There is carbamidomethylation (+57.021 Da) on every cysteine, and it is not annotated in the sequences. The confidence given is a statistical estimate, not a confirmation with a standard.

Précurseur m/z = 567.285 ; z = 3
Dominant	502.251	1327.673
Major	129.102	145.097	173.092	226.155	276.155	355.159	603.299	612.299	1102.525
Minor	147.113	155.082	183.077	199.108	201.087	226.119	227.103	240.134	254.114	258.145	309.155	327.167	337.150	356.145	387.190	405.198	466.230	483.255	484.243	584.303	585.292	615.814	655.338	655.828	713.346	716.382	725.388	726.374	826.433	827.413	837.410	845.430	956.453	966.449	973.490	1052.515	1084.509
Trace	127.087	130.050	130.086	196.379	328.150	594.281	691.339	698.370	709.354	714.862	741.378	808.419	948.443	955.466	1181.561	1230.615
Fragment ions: y1 = 147.11, y2 = 276.16, y3 = 405.20, y4 = 502.25, y5 = 603.30, y6 = 716.38, y7 = 845.43, y8 = 973.49, y9 = 1102.53, y10 = 1230.62, y10(2+) = 615.81, y11 = 1327.67, y12(2+) = 714.86, b2 = 201.09, y1-18 = 129.10, y1-17 = 130.09, y2-18 = 258.15, y3-18 = 387.19, y4-18 = 484.24, y5-18 = 585.29, y6-18 = 698.37, y7-18 = 827.41, y8-18 = 955.47, y8-17 = 956.45, y9-18 = 1084.51, y11-18(2+) = 655.34, y11-17(2+) = 655.83, y13-18(2+) = 741.38, b2-18 = 183.08, b3-18 = 254.11, b4-18 = 355.16, b7-18 = 709.35, b8-18 = 837.41, b9-18 = 966.45, b11-17 = 1181.56, a2 = 173.09, internal TP = 199.11, internal PK = 226.16, internal PE = 227.10, internal TPE = 328.15, internal PEE = 356.15, internal PKEQ = 483.26, internal PKEQE = 612.30
Proposed peptide: EAATPKEQELTPEEK - 99%
Elemental formula: C72H118N18O29; Explained intensity: 80%; From protein: PWWP domain-containing protein (SMACR_04341, A0A8S9A1I4); Residues: 421-435; Protein's organism: Sordaria macrospora; Order not shown by the fragments: E1-A2

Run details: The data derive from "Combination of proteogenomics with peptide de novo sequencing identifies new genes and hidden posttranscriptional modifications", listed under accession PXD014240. In terms of species, the sample is from Sordaria macrospora. Sample conditions: strain: R19027 (wild type); genotype: wild type; genome: PRJNA391581; material: mycelium; time: 7 days; medium: BMM liquid medium; method: trypsin digestion, pH 8. Digest: trypsin.